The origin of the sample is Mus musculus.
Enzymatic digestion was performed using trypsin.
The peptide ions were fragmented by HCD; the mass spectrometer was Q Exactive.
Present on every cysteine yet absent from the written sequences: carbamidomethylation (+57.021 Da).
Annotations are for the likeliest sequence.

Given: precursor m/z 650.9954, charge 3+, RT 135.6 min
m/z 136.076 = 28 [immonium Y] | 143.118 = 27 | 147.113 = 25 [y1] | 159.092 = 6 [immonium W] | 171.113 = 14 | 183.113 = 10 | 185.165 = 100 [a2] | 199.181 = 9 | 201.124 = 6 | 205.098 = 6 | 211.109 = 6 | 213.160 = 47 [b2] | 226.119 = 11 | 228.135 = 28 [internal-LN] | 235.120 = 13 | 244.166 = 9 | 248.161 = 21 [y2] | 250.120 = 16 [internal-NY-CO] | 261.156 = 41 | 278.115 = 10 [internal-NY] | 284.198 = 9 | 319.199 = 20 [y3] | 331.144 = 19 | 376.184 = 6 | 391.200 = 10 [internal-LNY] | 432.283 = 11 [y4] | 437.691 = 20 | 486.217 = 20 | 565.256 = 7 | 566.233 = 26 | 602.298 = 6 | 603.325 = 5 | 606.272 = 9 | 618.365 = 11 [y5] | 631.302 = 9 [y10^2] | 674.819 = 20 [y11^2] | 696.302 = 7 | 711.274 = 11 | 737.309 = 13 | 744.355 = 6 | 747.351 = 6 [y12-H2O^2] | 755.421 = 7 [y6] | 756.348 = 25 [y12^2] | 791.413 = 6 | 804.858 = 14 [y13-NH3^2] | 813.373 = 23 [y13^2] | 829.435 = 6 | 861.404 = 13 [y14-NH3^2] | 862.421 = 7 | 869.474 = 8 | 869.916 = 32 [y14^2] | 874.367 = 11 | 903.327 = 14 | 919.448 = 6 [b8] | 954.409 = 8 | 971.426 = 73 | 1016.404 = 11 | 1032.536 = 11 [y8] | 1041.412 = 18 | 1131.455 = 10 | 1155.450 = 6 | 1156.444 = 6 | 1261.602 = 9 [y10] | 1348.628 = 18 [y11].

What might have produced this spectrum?
LVLNYSNDYNHWLATK (99%)

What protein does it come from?
Carbamoyl-phosphate synthase [ammonia], mitochondrial (Cps1, Q8C196), residues 132 to 147.

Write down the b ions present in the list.
b2 and b8.

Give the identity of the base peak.
That peak, m/z 185.165, is a2: the first 2 residues (LV), charge 1+, minus CO.